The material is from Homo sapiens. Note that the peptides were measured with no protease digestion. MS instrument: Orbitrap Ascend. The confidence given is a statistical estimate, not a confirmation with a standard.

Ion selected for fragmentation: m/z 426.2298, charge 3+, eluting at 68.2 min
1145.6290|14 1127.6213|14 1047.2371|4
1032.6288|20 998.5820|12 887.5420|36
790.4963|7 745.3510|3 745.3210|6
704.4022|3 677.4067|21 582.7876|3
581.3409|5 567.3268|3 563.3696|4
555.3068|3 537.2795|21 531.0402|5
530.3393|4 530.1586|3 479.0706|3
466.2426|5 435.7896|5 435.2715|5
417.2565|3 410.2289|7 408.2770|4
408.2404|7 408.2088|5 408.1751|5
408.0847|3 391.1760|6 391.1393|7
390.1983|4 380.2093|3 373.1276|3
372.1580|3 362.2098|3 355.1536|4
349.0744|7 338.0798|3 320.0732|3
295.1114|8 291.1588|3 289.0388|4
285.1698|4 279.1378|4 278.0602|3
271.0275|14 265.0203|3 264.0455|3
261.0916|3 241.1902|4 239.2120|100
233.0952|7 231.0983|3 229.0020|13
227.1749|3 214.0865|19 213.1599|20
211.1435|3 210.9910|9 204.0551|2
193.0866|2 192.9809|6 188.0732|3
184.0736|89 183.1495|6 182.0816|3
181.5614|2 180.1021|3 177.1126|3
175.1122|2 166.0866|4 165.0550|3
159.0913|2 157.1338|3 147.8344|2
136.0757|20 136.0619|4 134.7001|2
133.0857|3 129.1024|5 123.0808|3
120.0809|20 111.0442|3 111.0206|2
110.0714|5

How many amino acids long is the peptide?
It has 10 residues.

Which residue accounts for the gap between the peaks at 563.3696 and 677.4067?
The difference is 114.0371, which corresponds to asparagine (N), residue mass 114.0429.

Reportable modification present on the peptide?
The answer is no.

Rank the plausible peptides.
* MEEPINKRLF - 0.99

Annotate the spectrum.
* 120.08 = Imm-F
* 166.09 = y1+
* 233.10 = a2+
* 261.09 = b2+
* 435.27 = y3+
* 563.37 = y4+
* 677.41 = y5+
* 790.50 = y6+
* 887.54 = y7+
* 998.58 = y8-H2O+
* 1127.62 = y9-H2O+
* 1145.63 = y9+

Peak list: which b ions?
b2.

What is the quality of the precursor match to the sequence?
Theory gives m/z 426.2288; the error is then +2.4 ppm.